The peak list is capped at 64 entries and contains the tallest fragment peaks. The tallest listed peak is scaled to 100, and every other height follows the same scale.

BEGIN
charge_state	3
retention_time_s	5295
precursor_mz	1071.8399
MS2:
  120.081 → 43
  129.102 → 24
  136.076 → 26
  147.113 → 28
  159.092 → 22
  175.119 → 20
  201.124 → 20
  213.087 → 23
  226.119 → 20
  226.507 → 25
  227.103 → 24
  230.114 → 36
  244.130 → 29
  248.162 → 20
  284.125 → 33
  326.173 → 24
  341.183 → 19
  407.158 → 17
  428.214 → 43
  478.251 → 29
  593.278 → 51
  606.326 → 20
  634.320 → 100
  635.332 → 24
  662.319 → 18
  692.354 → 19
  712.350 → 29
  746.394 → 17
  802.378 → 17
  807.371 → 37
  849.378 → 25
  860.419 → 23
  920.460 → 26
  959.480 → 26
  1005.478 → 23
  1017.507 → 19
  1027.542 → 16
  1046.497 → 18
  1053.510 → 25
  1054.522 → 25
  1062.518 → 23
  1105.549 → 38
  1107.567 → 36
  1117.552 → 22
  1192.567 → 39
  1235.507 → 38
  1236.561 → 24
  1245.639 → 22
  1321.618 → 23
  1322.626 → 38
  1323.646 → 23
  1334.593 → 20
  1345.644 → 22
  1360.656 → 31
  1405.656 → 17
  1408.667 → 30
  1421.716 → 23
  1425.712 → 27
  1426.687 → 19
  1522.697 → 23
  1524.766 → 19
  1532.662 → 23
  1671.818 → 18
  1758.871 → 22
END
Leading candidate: KDQYVPEVSALDFAQNSESGQLDVDTETK
Match confidence: 99%
Next best: none
Elemental formula: C137H213N35O54; Error: -0.6 ppm; Share of listed intensity explained: 46%; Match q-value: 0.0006; Order not shown by the fragments: K1-D2, Q3-V5, P6-E7, S9-A10, L11-D12, F13-Q15, G20-Q21, T26-E27
Fragment annotation:
120.081 imm. F
129.102 y1-H2O
136.076 imm. Y
147.113 y1
226.119 b2-H2O
227.103 b2-NH3
244.130 b2
248.162 y2
326.173 internal VPE
407.158 internal DQY
478.251 y4
593.278 y5
606.326 a5
634.320 b5
692.354 y6
807.371 y7
860.419 b7
920.460 y8
959.480 b8
1105.549 y10
1117.552 b10
1192.567 y11
1321.618 y12
1345.644 b12
1408.667 y13
1522.697 y14

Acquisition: The specimen is from Sporothrix sp. The proteins were cleaved with trypsin. The fragmentation method was HCD, and the measurements were made on Orbitrap Exploris 480.